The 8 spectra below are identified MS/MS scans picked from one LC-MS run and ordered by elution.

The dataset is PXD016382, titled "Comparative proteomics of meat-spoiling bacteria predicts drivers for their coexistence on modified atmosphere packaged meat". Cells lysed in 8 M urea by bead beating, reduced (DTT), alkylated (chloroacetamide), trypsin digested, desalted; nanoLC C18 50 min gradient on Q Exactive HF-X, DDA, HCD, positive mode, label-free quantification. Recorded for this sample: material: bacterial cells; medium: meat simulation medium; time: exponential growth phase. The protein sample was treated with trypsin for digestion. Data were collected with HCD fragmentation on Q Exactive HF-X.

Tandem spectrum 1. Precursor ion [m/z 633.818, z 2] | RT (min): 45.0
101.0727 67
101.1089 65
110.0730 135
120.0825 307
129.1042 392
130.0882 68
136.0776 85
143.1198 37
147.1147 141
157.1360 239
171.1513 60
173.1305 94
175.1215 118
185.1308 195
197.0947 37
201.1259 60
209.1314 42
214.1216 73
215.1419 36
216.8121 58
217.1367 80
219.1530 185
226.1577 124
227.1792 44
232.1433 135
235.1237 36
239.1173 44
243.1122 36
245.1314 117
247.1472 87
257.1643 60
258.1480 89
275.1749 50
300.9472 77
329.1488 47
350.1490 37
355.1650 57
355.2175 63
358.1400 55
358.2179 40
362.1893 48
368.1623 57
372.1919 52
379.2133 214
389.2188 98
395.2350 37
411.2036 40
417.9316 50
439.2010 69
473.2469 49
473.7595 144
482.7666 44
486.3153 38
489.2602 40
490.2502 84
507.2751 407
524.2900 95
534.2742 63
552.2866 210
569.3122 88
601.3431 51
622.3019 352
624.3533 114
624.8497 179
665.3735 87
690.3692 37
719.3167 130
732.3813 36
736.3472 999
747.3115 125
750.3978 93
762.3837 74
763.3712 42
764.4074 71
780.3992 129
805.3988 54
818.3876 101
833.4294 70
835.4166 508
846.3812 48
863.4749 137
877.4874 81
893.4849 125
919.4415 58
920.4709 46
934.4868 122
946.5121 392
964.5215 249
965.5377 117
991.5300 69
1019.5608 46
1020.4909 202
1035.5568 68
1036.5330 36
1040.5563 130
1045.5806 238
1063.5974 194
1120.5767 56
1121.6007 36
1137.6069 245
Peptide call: FVTNDEMAALR [fairly confident, 90%]
Fragment ions: {"y1": 175.12, "y6": 690.37, "y7": 805.40, "y8": 919.44, "y9": 1020.49, "b2": 247.15, "a2": 219.15, "immonium F": 120.08}

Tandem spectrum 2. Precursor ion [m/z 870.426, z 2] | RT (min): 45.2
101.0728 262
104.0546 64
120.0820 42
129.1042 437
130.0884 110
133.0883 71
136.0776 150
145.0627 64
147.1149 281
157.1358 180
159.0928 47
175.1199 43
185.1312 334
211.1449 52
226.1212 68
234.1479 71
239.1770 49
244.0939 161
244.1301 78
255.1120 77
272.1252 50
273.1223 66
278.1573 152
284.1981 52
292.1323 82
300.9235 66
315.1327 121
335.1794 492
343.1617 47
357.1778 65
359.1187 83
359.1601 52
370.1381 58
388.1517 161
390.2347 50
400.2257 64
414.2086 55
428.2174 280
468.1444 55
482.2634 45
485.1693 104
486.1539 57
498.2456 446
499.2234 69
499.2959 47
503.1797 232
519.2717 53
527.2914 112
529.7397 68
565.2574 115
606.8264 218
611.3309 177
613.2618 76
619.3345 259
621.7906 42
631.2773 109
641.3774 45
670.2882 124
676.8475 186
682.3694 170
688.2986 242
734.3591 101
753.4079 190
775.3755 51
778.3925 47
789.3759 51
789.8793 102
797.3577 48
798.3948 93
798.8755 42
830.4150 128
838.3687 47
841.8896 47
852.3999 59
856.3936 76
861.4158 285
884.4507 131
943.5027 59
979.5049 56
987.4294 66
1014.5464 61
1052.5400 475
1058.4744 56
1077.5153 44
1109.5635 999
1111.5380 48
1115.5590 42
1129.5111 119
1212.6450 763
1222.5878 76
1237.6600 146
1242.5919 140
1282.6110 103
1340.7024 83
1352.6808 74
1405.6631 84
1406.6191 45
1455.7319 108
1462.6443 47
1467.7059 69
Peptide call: GSQDDKGPAMAALYGMK [fairly confident, 90%]
Fragment ions: {"y1": 147.11, "y2": 278.16, "y3": 335.18, "y4": 498.25, "y5": 611.33, "y6": 682.37, "y7": 753.41, "y8": 884.45, "y10": 1052.54, "y11": 1109.56, "y12": 1237.66, "y12^2+": 619.33, "y13": 1352.68, "y13^2+": 676.85, "y14": 1467.71, "y14^2+": 734.36, "y15^2+": 798.39, "b2": 145.06, "b3": 273.12, "b4": 388.15, "b5": 503.18, "b6": 631.28, "b7": 688.30, "b9": 856.39, "b10": 987.43, "b11": 1058.47, "b11^2+": 529.74, "b12": 1129.51, "b12^2+": 565.26, "b13": 1242.59, "b14": 1405.66, "y1-H2O": 129.10, "y1-NH3": 130.09, "y15-NH3^2+": 789.88, "b3-H2O": 255.11, "b4-H2O": 370.14, "b5-H2O": 485.17, "b5-NH3": 486.15, "b6-H2O": 613.26, "b7-H2O": 670.29, "p-H2O^2+": 861.42, "internal AL-CO": 157.14, "internal AL": 185.13, "internal GPA": 226.12, "internal QD": 244.09, "internal DDK": 359.16, "immonium Q": 101.07, "immonium M": 104.05, "immonium Y": 136.08}

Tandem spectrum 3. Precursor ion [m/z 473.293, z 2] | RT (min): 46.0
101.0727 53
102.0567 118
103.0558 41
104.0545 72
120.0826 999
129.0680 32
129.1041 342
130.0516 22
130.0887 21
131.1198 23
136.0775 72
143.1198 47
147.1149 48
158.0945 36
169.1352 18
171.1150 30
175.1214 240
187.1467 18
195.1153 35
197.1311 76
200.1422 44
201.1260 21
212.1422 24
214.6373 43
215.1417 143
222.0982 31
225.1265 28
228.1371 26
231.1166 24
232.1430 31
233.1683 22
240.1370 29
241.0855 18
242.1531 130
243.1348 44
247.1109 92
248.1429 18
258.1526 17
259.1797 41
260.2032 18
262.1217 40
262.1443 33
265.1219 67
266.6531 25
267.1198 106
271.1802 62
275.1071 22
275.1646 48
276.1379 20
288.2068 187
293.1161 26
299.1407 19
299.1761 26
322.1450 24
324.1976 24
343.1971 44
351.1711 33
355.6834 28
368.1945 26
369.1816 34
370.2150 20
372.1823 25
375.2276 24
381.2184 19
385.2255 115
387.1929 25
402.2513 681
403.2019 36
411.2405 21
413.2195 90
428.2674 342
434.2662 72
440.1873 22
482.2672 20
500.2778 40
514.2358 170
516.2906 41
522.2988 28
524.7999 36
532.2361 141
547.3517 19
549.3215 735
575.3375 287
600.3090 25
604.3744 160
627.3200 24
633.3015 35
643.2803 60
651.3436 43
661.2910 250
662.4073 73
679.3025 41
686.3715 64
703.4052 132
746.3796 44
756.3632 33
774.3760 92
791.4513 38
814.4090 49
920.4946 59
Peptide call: ELVGISSLK [fairly confident, 90%]
Fragment ions: {"y1": 147.11, "y2": 260.20, "y4": 434.27, "y5": 547.35, "y6": 604.37, "b2": 243.13, "y1-H2O": 129.10, "y1-NH3": 130.09, "b2-H2O": 225.13, "b3-H2O": 324.20, "b4-H2O": 381.22, "a1": 102.06, "a2": 215.14}
Likely interfering peptide: MYEFLDK, charge 2, m/z 473.23; its peaks: y2 262.14, y3 375.23, y4 522.30, y5 651.34, y6 814.41

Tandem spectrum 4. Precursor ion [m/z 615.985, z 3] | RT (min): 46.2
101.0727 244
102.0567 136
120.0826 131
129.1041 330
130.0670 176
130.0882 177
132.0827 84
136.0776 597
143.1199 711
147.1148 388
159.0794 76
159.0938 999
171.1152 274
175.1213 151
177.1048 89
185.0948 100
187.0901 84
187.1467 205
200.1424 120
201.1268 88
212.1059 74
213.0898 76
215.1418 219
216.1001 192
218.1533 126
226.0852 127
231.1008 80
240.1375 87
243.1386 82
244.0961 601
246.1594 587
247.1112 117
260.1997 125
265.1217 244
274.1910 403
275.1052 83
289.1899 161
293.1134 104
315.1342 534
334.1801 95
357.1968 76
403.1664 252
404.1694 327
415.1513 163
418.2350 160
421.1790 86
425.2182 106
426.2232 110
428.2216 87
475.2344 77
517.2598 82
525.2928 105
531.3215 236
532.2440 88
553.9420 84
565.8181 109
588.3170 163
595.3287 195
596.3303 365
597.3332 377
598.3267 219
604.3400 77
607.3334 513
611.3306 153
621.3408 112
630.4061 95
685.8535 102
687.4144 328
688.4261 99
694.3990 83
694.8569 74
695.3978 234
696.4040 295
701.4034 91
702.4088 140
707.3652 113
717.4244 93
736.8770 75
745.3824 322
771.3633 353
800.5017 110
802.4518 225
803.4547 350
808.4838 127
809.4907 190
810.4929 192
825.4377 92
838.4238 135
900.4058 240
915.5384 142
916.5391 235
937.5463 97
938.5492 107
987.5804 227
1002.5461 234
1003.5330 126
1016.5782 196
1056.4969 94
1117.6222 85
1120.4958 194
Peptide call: GLWTEEKENEVIEAAK [confident, 99%]
Fragment ions: {"y1": 147.11, "y2": 218.15, "y3": 289.19, "y4": 418.24, "y5": 531.32, "y10^2+": 565.82, "y12^2+": 694.86, "y13^2+": 745.38, "y14^2+": 838.42, "b2": 171.12, "b3": 357.20, "y1-H2O": 129.10, "y1-NH3": 130.09, "y2-H2O": 200.14, "y2-NH3": 201.13, "y12-H2O^2+": 685.85, "a2": 143.12, "immonium E": 102.06, "immonium W": 159.09}

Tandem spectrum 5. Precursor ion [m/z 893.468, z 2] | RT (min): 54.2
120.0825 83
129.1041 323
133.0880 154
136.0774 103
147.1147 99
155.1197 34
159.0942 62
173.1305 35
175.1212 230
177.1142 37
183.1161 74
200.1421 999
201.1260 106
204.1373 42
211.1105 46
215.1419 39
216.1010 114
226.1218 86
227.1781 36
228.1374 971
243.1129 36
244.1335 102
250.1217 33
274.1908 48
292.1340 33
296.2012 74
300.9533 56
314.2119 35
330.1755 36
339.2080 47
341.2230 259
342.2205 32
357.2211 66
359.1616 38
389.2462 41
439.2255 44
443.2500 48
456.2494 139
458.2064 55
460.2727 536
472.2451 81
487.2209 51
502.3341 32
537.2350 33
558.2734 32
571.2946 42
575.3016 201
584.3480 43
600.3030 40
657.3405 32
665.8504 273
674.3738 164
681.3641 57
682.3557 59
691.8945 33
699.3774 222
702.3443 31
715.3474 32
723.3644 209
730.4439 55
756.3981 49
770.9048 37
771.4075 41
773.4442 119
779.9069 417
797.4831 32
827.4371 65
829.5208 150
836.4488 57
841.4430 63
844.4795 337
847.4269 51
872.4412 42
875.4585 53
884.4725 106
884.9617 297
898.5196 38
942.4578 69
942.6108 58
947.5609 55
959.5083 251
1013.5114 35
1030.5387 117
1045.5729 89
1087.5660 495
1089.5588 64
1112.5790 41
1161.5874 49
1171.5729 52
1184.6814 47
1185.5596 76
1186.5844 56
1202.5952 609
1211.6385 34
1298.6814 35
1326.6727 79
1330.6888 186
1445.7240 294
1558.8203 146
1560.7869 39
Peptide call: NILDKDGADAVVDWVR [fairly confident, 90%]
Fragment ions: {"y1": 175.12, "y2": 274.19, "y3": 460.27, "y4": 575.30, "y5": 674.37, "y6": 773.44, "y7": 844.48, "y8": 959.51, "y9": 1030.54, "y10": 1087.57, "y11": 1202.60, "y12": 1330.69, "y12^2+": 665.85, "y13": 1445.72, "y13^2+": 723.36, "y14": 1558.82, "y14^2+": 779.91, "y15^2+": 836.45, "b2": 228.14, "b3": 341.22, "b4": 456.25, "b5": 584.35, "b6": 699.38, "b7": 756.40, "b8": 827.44, "b9": 942.46, "b11": 1112.58, "b12": 1211.64, "b13": 1326.67, "y3-NH3": 443.25, "y4-NH3": 558.27, "y5-NH3": 657.34, "y9-NH3": 1013.51, "y11-NH3": 1185.56, "y14-H2O^2+": 770.90, "b2-NH3": 211.11, "b4-NH3": 439.23, "b6-H2O": 681.36, "b6-NH3": 682.36, "a2": 200.14, "a13": 1298.68, "p-H2O^2+": 884.47, "p-NH3^2+": 884.96, "internal IL": 227.18, "internal DK": 244.13, "internal LDK": 357.22, "internal DKD": 359.16, "internal LDKD": 472.25, "immonium W": 159.09, "y14-H2O^2+ M+1": 771.41}

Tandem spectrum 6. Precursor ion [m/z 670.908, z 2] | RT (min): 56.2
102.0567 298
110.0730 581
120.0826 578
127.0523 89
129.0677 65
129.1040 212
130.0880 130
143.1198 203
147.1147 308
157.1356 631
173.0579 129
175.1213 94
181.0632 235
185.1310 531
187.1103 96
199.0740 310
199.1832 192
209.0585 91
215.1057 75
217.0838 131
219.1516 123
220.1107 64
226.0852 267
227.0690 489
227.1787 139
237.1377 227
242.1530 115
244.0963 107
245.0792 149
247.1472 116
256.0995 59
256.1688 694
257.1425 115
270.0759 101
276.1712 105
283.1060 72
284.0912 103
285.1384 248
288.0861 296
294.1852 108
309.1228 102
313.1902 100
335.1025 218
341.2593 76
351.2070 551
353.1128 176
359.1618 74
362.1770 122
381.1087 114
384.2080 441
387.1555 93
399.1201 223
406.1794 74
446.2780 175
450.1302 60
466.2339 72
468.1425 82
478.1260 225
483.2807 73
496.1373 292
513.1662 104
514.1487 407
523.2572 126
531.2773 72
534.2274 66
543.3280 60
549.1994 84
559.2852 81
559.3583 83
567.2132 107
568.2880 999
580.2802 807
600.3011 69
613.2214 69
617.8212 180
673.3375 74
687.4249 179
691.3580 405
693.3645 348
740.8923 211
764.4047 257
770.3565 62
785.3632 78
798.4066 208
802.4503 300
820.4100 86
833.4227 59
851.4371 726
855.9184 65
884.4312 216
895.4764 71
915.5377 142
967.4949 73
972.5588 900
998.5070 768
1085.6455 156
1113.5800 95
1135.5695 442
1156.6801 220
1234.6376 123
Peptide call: AIAIGLDQLGITR [confident, 99%]
Fragment ions: {"y1": 175.12, "y2": 276.17, "y4": 446.28, "y5": 559.36, "y6": 687.42, "y7": 802.45, "y8": 915.54, "y9": 972.56, "y10": 1085.65, "y10^2+": 543.33, "y11": 1156.68, "b2": 185.13, "b3": 256.17, "a2": 157.14}
Likely interfering peptide: ENGDDVFVHFSAIGGDGFK, charge 3, m/z 670.99; its peaks: y1 147.11, b2 244.10, y2 294.19, y3 351.21, y4 466.23, y5 523.26, y6 580.28, y7 693.36, y8 764.40, y9 851.44, y10 998.51, y11 1135.57, y12 1234.64

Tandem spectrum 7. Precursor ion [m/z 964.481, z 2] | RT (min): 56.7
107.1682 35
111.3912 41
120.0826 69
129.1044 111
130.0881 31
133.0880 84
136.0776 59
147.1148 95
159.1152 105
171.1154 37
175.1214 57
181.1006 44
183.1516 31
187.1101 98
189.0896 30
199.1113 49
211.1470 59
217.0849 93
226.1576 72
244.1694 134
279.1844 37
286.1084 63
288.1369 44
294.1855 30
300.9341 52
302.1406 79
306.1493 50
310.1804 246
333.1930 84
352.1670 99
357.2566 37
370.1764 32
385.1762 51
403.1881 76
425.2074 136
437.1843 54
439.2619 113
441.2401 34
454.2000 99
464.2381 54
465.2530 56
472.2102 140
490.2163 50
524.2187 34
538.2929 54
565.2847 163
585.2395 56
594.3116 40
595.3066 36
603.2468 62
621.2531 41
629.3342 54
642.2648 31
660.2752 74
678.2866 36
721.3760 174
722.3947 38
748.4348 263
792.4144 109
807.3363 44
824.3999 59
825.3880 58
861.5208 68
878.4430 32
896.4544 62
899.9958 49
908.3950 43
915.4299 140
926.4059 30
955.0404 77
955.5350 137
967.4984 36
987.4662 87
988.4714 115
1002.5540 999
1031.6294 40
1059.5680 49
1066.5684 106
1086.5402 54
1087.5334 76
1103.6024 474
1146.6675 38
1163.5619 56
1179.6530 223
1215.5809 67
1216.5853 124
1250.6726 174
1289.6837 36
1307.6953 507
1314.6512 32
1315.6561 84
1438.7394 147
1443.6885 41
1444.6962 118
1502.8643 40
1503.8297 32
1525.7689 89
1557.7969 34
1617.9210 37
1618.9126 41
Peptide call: SVDTSMGFTPLAGVTMGTR [confident, 99%]
Fragment ions: {"y1": 175.12, "y3": 333.19, "y4": 464.24, "y5": 565.28, "y7": 721.38, "y8": 792.41, "y10": 1002.55, "y11": 1103.60, "y12": 1250.67, "y13": 1307.70, "y14": 1438.74, "y15": 1525.77, "b2": 187.11, "b3": 302.14, "b4": 403.19, "b5": 490.22, "b7": 678.29, "b9": 926.41, "y13-H2O": 1289.68, "b4-H2O": 385.18, "b5-H2O": 472.21, "b6-H2O": 603.25, "b7-H2O": 660.28, "b9-H2O": 908.40, "a2": 159.12, "internal TP-CO": 171.12, "internal TP-H2O": 181.10, "internal PL-CO": 183.15, "internal TS": 189.09, "internal TP": 199.11, "internal PL": 211.15, "internal DT": 217.08, "internal GFT-H2O": 288.14, "internal GFT": 306.15, "immonium F": 120.08}
Likely interfering peptide: KPAQNEIDAVLPLIDYK, charge 2, m/z 964.04; its peaks: y1 147.11, b2 226.16, y2 310.18, y3 425.21, y4 538.29, y6 748.43, y7 861.52, b8 896.45, b9 967.50, y9 1031.63, b10 1066.57, b11 1179.65

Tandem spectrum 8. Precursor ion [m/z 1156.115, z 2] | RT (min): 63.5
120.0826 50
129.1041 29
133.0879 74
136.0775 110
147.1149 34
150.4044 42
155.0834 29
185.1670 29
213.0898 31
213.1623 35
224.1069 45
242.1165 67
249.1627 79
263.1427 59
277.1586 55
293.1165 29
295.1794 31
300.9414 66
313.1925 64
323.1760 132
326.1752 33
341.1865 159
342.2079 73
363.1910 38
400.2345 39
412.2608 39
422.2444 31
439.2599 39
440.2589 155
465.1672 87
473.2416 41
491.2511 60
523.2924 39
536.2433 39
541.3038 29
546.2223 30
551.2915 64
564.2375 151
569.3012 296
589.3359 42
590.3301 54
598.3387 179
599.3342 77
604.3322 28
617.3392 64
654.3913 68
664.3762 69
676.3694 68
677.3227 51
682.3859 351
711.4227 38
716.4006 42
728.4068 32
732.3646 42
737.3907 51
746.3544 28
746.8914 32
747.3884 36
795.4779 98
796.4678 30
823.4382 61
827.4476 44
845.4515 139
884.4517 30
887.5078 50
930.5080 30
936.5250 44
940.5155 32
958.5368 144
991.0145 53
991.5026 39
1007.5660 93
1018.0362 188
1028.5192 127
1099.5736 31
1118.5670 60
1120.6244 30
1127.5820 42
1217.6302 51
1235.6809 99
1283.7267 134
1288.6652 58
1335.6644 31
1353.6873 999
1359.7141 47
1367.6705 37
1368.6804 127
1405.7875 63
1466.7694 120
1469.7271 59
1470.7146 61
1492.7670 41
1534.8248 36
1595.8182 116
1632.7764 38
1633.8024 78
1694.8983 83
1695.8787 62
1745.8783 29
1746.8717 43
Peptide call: IYPGSVVEIPEVGSFFVQSEK [confident, 99%]
Fragment ions: {"y1": 147.11, "y3": 363.19, "y4": 491.25, "y6": 737.39, "y9": 1028.52, "y10": 1127.58, "y12": 1353.69, "y13": 1466.77, "y14": 1595.82, "y15": 1694.90, "y19^2+": 1018.04, "y20^2+": 1099.57, "b2": 277.16, "b6": 617.34, "b7": 716.40, "b8": 845.45, "b9": 958.54, "y1-H2O": 129.10, "y4-H2O": 473.24, "y12-H2O": 1335.66, "b6-H2O": 599.33, "b8-H2O": 827.45, "b9-H2O": 940.52, "a2": 249.16, "internal PGS-H2O": 224.11, "internal PGS": 242.12, "internal PEV": 326.18, "internal PGSV": 341.19, "internal VEI": 342.21, "internal VEIP": 439.26, "internal PGSVV": 440.26, "internal PGSVVE": 569.30, "immonium F": 120.08, "immonium Y": 136.08}